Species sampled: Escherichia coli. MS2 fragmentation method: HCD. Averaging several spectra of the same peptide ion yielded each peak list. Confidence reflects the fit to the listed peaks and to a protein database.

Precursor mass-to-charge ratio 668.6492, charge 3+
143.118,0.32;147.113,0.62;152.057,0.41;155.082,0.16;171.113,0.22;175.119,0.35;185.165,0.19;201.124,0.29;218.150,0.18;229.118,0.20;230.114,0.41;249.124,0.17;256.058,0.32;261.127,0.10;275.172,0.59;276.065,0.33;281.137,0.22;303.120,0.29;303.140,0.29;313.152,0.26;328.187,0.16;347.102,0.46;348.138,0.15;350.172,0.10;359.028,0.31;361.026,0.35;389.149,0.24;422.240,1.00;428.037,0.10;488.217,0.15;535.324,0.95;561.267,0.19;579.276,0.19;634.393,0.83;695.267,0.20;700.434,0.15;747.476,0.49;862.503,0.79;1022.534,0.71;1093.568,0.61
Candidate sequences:
1. MAVT(ph)QTAQAC(cam)DLVIFGAK, probability 55%
2. MAVTQT(ph)AQAC(cam)DLVIFGAK, probability 45%
Too few site-determining ions to place the modification firmly.
Protein: Glucose-6-phosphate 1-dehydrogenase (zwf, P0AC53) | Protein positions: 1-18 | Species: Escherichia coli
Assignments (top candidate):
143.118 AV-28 internal
147.113 y_1
171.113 AV internal
201.124 y_2-17
218.150 y_2
229.118 DL internal
230.114 QT internal
275.172 y_3
276.065 C(cam)D internal
328.187 DLV internal
347.102 AC(cam)D internal
389.149 C(cam)DL internal
422.240 y_4
488.217 C(cam)DLV internal
535.324 y_5
634.393 y_6
747.476 y_7
862.503 y_8
1022.534 y_9
1093.568 y_10